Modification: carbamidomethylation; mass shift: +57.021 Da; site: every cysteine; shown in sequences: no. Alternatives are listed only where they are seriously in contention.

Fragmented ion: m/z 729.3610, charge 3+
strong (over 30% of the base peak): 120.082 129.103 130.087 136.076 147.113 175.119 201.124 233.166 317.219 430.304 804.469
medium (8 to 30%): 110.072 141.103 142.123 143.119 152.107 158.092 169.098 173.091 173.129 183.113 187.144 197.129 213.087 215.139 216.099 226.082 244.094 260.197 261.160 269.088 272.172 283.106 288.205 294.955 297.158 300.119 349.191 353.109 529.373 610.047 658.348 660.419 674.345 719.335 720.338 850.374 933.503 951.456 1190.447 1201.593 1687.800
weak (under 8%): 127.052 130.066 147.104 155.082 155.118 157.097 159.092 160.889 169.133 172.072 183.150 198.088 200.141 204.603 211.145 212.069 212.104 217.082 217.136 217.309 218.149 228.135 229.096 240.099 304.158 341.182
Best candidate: LTGSYNTMVGNNEGSMVLGLK via the M+1 peak (confidence 90%)
Molecular formula: C92H153N25O32S2
Calculated mass: 2184.0555 Da
Explained intensity: 45%
Protein's organism: Homo sapiens
Observed mass: 2185.061 Da (M+1 peak)
Interpreted peaks:
ion	m/z
y1-H2O	129.103
y1-NH3	130.087
immonium Y	136.076
y1	147.113
a2	187.144
b2-H2O	197.129
b2	215.139
y2	260.197
y3	317.219
b4-H2O	341.182
y4	430.304
y5	529.373
y6	660.419
b7-H2O	719.335
b7-H2O 13C	720.338
y8	804.469
b8-H2O	850.374
y9	933.503
y12-NH3	1201.593

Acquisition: Source species: Homo sapiens. Digestion: trypsin. Ions fragmented via HCD.